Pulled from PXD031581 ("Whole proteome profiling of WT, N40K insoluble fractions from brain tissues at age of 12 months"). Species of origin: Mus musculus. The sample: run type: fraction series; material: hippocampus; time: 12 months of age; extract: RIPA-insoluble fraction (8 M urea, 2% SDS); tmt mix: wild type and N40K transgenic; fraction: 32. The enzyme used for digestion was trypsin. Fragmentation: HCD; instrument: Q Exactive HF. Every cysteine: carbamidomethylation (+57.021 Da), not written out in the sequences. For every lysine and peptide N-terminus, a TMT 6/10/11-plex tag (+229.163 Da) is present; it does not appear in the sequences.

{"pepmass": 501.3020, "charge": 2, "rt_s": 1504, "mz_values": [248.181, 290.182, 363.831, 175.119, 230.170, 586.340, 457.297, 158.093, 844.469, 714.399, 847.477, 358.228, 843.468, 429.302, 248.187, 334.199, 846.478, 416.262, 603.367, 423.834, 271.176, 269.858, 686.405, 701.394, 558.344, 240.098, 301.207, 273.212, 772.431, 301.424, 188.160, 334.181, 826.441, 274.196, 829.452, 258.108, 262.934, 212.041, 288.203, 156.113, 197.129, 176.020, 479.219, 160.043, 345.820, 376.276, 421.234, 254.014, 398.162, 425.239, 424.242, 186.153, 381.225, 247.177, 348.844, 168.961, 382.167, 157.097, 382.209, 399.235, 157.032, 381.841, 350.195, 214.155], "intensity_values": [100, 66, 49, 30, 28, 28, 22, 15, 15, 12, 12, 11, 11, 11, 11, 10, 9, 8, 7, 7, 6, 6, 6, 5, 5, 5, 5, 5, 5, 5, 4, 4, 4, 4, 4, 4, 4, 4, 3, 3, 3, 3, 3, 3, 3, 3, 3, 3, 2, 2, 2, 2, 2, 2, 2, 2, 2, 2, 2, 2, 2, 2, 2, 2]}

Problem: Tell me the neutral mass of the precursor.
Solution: It comes to 1000.589 Da, via (m/z − 1.00728) × 2.

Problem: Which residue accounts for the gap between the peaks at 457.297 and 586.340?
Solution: The spacing comes out at 129.043. That corresponds to glutamate (E), residue mass 129.043.

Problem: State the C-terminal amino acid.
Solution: Arginine (R).

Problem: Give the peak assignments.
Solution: y1 +R at 175.119; y2 +L at 288.203; y3 +Q at 416.262; y6 +GVE at 701.394; b1 +A at 301.207; b2 +G at 358.228; b3 +V at 457.297; b4 +E at 586.340; b5 +Q at 714.399; y1-NH3 at 158.093; y2-NH3 at 271.176; y3-NH3 at 399.235; a1 at 273.212; a3 at 429.302; a4 at 558.344; a5 at 686.405; intact tag at 230.170

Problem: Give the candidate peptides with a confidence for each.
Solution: AGVEQLR - 99%

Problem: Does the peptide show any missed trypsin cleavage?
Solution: It has none.

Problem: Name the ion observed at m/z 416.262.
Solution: m/z 416.262 = y3; the last 3 residues (QLR), charge 1+.